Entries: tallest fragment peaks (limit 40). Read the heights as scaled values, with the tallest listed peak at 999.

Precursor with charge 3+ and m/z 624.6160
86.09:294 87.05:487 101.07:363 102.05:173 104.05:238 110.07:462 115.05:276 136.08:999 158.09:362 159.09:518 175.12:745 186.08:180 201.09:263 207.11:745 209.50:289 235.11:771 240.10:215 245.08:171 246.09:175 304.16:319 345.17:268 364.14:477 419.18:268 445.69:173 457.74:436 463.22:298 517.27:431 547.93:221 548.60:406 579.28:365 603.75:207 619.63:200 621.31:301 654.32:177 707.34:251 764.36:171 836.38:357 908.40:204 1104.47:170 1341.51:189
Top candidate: AYEVWMNAAEQQFER, probability 0.99
Elemental formula: C83H118N22O26S | Calculated mass: 1870.8308 Da | Mass error: -2.5 ppm | From protein: Poly(3-hydroxyalkanoate) polymerase subunit PhaE (phaE, I3R9Z3) | Order not fixed by the main ion series: A1-Y2, W5-A9, Q12-F13
Fragment assignments: 87.05 (Imm-N); 102.05 (Imm-E); 104.05 (Imm-M); 136.08 (Imm-Y); 158.09 (y1-NH3); 159.09 (Imm-W); 175.12 (y1); 201.09 (internal AE); 207.11 (a2); 235.11 (b2); 246.09 (internal MN); 304.16 (y2); 345.17 (y5-H2O++); 364.14 (b3); 463.22 (b4); 579.28 (y4); 603.75 (y10-NH3++); 707.34 (y5); 836.38 (y6)

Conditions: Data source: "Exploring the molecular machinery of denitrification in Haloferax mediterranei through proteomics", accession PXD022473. organism=Haloferax mediterranei ATCC 33500. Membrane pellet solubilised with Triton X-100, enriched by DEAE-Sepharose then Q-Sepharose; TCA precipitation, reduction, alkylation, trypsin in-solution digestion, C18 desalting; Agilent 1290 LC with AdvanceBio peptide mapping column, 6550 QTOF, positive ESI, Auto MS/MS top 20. Conditions of this sample: strain: R-4 (ATCC 33500); material: membrane fraction (detergent micelles); genotype: wild type; treatment: anaerobic with 50 mM nitrate (denitrifying); time: 6 days anaerobic incubation; medium: 20% salt water with 0.5% yeast extract; extract: Triton X-100 solubilised membrane proteins; method: reversed-phase peptide LC, positive ESI QTOF, Auto MS/MS. The peptides come from proteins digested with trypsin. Ions fragmented via CID.